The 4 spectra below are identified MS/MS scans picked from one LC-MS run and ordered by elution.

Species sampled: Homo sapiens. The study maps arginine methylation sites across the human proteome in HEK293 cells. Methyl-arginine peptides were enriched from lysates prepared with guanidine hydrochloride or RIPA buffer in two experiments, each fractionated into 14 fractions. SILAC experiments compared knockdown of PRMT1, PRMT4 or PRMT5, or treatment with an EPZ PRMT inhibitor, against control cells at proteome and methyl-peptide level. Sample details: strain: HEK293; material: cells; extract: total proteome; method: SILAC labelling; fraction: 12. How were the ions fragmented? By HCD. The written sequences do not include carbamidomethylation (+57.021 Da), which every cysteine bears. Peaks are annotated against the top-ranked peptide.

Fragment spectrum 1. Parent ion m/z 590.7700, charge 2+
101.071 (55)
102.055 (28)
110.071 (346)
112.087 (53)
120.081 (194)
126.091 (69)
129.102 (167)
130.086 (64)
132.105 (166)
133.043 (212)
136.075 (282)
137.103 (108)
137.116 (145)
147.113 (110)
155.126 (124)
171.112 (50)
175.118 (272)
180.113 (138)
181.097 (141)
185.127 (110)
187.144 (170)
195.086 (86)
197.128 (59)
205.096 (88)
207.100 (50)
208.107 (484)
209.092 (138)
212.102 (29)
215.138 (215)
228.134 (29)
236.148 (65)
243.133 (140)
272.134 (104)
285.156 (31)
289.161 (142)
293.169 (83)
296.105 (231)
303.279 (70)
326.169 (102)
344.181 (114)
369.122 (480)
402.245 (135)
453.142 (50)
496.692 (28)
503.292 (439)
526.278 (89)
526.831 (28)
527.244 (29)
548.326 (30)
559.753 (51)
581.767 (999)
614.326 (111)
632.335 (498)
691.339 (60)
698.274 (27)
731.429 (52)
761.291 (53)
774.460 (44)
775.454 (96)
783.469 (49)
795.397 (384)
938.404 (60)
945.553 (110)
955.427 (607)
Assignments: y1+ at 175.118 | y2+ at 289.161 | y3+ at 402.245 | y4+ at 503.292 | y5+ at 632.335 | y6+ at 795.397 | y7+ at 955.427 | y2-NH3+ at 272.134 | y5-H2O+ at 614.326 | y7-NH3+ at 938.404 | b2-H2O+ at 208.107 | b2-NH3+ at 209.092 | b3-NH3+ at 369.122 | b6-H2O+ at 761.291 | a1+ at 101.071 | parent-H2O++ at 581.767 | internal-TI-CO at 187.144 | internal-TI-H2O at 197.128 | internal-TI at 215.138 | internal-IN at 228.134 | internal-ETI-H2O at 326.169 | internal-ETI at 344.181 | internal-CYE at 453.142 | immonium E at 102.055 | immonium R-NH3 at 112.087 | immonium C(cam) at 133.043 | immonium Y at 136.075
Top candidate: QPCYETINR 0.99
Elemental formula: C49H77N15O17S | Monoisotopic mass: 1179.5343 Da | Explained intensity: 64% | Protein: Rab GDP dissociation inhibitor beta (GDI2, P50395) | Taxon: Homo sapiens | Observed mass: 1179.525 Da | Residues the ladder does not order: Q1-P2

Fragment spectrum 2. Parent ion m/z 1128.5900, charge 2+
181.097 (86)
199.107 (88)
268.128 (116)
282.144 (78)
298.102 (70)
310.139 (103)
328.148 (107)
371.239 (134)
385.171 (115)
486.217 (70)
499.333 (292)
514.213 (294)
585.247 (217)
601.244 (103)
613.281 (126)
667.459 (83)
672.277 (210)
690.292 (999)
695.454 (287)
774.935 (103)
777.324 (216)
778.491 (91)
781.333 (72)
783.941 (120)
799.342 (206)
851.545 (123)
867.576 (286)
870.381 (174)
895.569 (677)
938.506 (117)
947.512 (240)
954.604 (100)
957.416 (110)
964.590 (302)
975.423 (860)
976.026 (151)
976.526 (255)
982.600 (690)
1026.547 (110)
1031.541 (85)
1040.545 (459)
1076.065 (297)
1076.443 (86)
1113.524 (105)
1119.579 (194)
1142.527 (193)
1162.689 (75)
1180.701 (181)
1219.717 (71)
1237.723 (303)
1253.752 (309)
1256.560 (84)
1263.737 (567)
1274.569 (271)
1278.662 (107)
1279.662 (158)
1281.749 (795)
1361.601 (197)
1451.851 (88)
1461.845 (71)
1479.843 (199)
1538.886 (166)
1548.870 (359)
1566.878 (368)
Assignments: y7+ at 690.292 | y8+ at 777.324 | y10+ at 975.423 | y13+ at 1274.569 | y14+ at 1361.601 | b3+ at 371.239 | b4+ at 499.333 | b6+ at 695.454 | b8+ at 895.569 | b9+ at 982.600 | b11+ at 1180.701 | b12+ at 1281.749 | b14+ at 1479.843 | b15+ at 1566.878 | b15++ at 783.941 | b18++ at 947.512 | b19++ at 976.026 | b20++ at 1040.545 | b21++ at 1076.065 | y7-H2O+ at 672.277 | y10-H2O+ at 957.416 | y13-H2O+ at 1256.560 | b7-H2O+ at 778.491 | b9-H2O+ at 964.590 | b11-H2O+ at 1162.689 | b12-H2O+ at 1263.737 | b14-H2O+ at 1461.845 | b15-H2O+ at 1548.870 | b15-H2O++ at 774.935 | b18-H2O++ at 938.506 | b20-H2O++ at 1031.541 | a6+ at 667.459 | a8+ at 867.576 | a9+ at 954.604 | a12+ at 1253.752 | a14+ at 1451.851 | a15+ at 1538.886 | parent-H2O++ at 1119.579 | internal-PT-H2O at 181.097 | internal-PT at 199.107 | internal-PTE-H2O at 310.139 | internal-PTE at 328.148 | internal-PTEG at 385.171 | internal-PTEGE at 514.213 | internal-PTEGEA at 585.247 | internal-PTSPTE at 613.281 | b19++ iso1 at 976.526
Top candidate: ITRKPVTVSPTTPTSPTEGEAS 0.99
Elemental formula: C96H162N26O36 | Monoisotopic mass: 2255.1645 Da | Explained intensity: 85% | Protein: Cytoplasmic dynein 1 light intermediate chain 1 (DYNC1LI1, Q9Y6G9) | Taxon: Homo sapiens | Observed mass: 2255.165 Da | Residues the ladder does not order: I1-R3, P5-V6, T7-V8, P10-T11, P13-T14, P16-E18

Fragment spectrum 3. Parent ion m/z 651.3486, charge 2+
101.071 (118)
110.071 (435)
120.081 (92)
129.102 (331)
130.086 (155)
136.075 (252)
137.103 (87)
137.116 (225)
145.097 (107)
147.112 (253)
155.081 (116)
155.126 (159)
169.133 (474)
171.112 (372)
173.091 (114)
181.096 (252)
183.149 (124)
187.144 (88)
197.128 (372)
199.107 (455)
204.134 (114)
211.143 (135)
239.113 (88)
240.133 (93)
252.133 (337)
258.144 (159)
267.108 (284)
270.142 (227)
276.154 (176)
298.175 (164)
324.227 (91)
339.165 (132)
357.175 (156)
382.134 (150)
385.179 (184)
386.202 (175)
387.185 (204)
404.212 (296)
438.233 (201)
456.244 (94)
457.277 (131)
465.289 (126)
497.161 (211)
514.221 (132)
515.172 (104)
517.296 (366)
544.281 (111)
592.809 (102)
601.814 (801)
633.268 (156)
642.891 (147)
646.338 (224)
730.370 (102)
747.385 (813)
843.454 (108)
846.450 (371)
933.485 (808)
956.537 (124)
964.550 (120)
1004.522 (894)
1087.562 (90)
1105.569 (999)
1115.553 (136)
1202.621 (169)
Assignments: y1+ at 147.112 | y2+ at 276.154 | y3+ at 404.212 | y4+ at 517.296 | y5+ at 646.338 | y6+ at 747.385 | y7+ at 846.450 | y8+ at 933.485 | y9+ at 1004.522 | y10+ at 1105.569 | y11+ at 1202.621 | y11++ at 601.814 | b2+ at 197.128 | b3+ at 298.175 | b5+ at 456.244 | y1-H2O+ at 129.102 | y1-NH3+ at 130.086 | y2-H2O+ at 258.144 | y3-H2O+ at 386.202 | y3-NH3+ at 387.185 | y10-H2O+ at 1087.562 | y10-H2O++ at 544.281 | y11-H2O++ at 592.809 | b5-H2O+ at 438.233 | a2+ at 169.133 | internal-TA-CO at 145.097 | internal-TA-H2O at 155.081 | internal-PT-CO at 171.112 | internal-TA at 173.091 | internal-PT-H2O at 181.096 | internal-PT at 199.107 | internal-PTA-H2O at 252.133 | internal-PTA at 270.142 | internal-PTAS at 357.175 | immonium Q at 101.071
Top candidate: VPTASVTEIQEK 0.99
Elemental formula: C56H96N14O21 | Monoisotopic mass: 1300.6874 Da | Explained intensity: 72% | Protein: Nucleolar RNA helicase 2 (DDX21, Q9NR30) | Taxon: Homo sapiens | Observed mass: 1300.683 Da | Residues the ladder does not order: none

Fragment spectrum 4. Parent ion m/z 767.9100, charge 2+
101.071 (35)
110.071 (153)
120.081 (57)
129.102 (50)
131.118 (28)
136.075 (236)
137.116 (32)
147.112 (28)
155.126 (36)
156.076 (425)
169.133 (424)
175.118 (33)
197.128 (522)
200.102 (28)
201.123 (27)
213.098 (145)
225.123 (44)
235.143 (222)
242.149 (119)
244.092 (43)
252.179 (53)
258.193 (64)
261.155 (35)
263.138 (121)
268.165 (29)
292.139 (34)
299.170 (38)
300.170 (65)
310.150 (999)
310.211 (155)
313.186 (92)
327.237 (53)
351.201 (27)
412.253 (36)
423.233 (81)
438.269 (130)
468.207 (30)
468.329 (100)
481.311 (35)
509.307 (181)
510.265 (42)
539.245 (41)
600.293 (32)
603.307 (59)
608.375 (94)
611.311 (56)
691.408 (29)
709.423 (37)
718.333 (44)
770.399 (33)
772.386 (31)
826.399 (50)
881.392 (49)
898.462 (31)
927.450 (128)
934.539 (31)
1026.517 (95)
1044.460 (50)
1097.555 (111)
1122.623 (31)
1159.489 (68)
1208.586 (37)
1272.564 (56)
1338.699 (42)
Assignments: y1+ at 156.076 | y2+ at 213.098 | y3+ at 310.150 | y4+ at 423.233 | y5+ at 510.265 | y6+ at 611.311 | y8+ at 826.399 | y9+ at 927.450 | y10+ at 1026.517 | y11+ at 1097.555 | y13+ at 1338.699 | b2+ at 197.128 | b3+ at 310.211 | b4+ at 438.269 | b5+ at 509.307 | b6+ at 608.375 | b7+ at 709.423 | y3-H2O+ at 292.139 | y12-NH3+ at 1208.586 | b7-H2O+ at 691.408 | a2+ at 169.133 | a5+ at 481.311 | internal-QA at 200.102 | internal-VT at 201.123 | internal-LQ at 242.149 | internal-LPG at 268.165 | internal-QAV at 299.170 | internal-LQA at 313.186 | internal-VLQA at 412.253 | immonium Q at 101.071 | immonium H at 110.071
Top candidate: PVLQAVTSQTSLPGH 0.99
Elemental formula: C67H111N19O22 | Monoisotopic mass: 1533.8151 Da | Explained intensity: 70% | Protein: tRNA (guanine-N(7)-)-methyltransferase (METTL1, Q9UBP6) | Taxon: Homo sapiens | Observed mass: 1533.805 Da | Residues the ladder does not order: P1-V2, S8-Q9